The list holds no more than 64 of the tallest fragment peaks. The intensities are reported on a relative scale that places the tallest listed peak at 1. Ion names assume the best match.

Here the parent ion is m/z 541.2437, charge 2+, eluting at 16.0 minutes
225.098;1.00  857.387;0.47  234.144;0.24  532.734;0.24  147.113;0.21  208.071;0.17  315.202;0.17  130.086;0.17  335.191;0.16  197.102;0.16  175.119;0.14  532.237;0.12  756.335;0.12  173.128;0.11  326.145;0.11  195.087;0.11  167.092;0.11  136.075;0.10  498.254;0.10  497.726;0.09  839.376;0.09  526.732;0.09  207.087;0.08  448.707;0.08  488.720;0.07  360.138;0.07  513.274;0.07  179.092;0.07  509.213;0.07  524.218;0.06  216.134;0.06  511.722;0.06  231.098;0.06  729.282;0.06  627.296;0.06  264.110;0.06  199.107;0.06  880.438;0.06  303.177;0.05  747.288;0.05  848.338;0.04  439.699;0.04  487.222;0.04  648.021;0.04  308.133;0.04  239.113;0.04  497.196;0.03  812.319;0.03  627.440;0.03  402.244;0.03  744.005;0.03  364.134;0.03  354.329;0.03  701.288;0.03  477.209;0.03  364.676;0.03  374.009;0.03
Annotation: 147.113 y1+ | 234.144 y2+ | 335.191 y3+ | 498.254 y4+ | 627.296 y5+ | 756.335 y6+ | 857.387 y7+ | 497.726 y8++ | 225.098 b2+ | 326.145 b3+ | 747.288 b6+ | 848.338 b7+ | 130.086 y1-NH3+ | 216.134 y2-H2O+ | 839.376 y7-H2O+ | 488.720 y8-H2O++ | 207.087 b2-H2O+ | 308.133 b3-H2O+ | 729.282 b6-H2O+ | 197.102 a2+ | 532.237 precursor-H2O++ | 532.734 precursor-NH3++ | 231.098 int TE | 239.113 int HT | 360.138 int TEE | 497.196 int HTEE | 136.075 immonium Y
Sequence: SHTEEYTSK
ID confidence: 0.99
Formula: C45H68N12O19; Precursor error: +0.4 ppm; Observed mass: 1080.473 Da

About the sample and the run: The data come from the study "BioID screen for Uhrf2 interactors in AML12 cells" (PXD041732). Sample: Mus musculus. Recorded for this sample: strain: AML12; material: hepatocyte cell line cells; genotype: doxycycline-inducible Uhrf2-BioID; treatment: doxycycline + MG-132; dose: doxycycline 10 ug/ml, MG-132 5 uM; medium: DMEM, 10% FBS, 1% penicillin/streptomycin, 50 uM biotin; extract: streptavidin pull-down of biotinylated proteins. Protein cleavage by trypsin. Measurements were performed with Q Exactive HF as the instrument.